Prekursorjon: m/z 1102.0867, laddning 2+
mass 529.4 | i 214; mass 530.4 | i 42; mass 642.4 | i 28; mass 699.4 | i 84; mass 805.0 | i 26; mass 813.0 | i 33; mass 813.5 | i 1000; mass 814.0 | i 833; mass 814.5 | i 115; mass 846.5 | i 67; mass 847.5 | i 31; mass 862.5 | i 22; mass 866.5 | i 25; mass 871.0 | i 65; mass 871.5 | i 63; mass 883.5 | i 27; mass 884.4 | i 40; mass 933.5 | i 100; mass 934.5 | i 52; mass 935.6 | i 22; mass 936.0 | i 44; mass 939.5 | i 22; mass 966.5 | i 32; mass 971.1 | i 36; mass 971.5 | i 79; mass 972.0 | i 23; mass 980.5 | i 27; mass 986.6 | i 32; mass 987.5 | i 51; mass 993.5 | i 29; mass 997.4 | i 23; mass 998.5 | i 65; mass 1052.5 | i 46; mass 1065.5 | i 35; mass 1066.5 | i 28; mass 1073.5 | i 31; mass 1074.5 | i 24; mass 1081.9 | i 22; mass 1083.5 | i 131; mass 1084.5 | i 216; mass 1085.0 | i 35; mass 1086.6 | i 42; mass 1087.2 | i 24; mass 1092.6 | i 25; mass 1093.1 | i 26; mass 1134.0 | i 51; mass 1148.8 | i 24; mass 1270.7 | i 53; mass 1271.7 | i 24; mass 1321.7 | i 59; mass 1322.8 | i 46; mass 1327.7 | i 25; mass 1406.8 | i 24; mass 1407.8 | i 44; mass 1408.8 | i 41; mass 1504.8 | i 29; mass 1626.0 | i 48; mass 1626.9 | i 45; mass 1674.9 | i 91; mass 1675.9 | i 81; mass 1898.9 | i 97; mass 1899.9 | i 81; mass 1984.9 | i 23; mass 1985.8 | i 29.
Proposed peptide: VYAEDPYK[iTRAQ8plex]SFGLPSIGR
Match probability: 99%
Could also be: none found
Elemental formula: C95[13C]7H155N24[15N]O29
Precursor mass error: -1.8 ppm
Bonds covered: 8 of 16
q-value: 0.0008
From protein: Propionyl-CoA carboxylase alpha chain, mitochondrial (PCCA, P05165)
Protein positions: 400-416
Taxon: Homo sapiens
Assigned peaks: 529.4 y5+ | 530.4 y5+ isotope | 642.4 y6+ | 699.4 y7+ | 813.5 y12++ | 846.5 y8+ | 847.5 y8+ isotope | 871.0 y13++ | 933.5 y9+ | 934.5 y9+ isotope | 971.1 y15++ | 1093.1 precursor-H2O++ | 1270.7 b8+ | 1271.7 b8+ isotope | 1504.8 b10+ | 1626.0 y12+ | 1626.9 y12+ isotope | 1674.9 b12+ | 1675.9 b12+ isotope

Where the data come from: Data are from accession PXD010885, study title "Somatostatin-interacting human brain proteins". The biological material was derived from Homo sapiens. Experimental condition: material: brain frontal lobe extract; clinical group: non-dementia postmortem; extract: streptavidin affinity capture eluate with biotinylated somatostatin peptide baits; mixed baits: SST28, SST14, SST14Δ7–10 control. The protease here was trypsin. The peptide ions were fragmented by CID; the mass spectrometer was Orbitrap Fusion ETD. The fragment scans are low resolution (about ±0.5 m/z).